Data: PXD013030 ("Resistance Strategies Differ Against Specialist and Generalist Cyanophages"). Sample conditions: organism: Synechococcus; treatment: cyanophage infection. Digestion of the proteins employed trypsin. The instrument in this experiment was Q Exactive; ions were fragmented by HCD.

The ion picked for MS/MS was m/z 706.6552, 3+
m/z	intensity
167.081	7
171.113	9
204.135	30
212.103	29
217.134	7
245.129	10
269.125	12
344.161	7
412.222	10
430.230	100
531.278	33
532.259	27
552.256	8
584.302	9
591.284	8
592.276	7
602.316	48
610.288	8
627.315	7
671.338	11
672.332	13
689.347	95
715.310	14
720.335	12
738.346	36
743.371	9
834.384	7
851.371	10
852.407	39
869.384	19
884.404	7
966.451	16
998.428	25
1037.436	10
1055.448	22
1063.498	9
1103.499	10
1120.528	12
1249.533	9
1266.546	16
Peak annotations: y4 (430.230); y7 (689.347); y6 (602.316); y8 (852.407); b6 (738.346); y5 (531.278); y2 (204.135); internal-PN (212.103); y10²⁺ (532.259); b8 (998.428); b9 (1055.448); b7 (869.384); b11 (1266.546); y9 (966.451); b6-H2O (720.335); internal-GPN (269.125); y11 (1120.528); y7-H2O (671.338); b7-H2O (851.371); y4-H2O (412.222); b2 (245.129); b9-H2O (1037.436); y11-NH3 (1103.499); y6-H2O (584.302); y10 (1063.498); y11-NH3²⁺ (552.256); b5 (610.288); b5-H2O (592.276); a2 (217.134)
Proposed sequence: FPYTTQMEGPNYSATPEGK
Chance of being right: 95%
Alternative assignments: nothing close
Modifications: none
Monoisotopic mass: 2116.9412 Da
Share of listed intensity explained: 88%
Backbone bonds with an ion: 13 of 18
Neutral mass: 2116.944 Da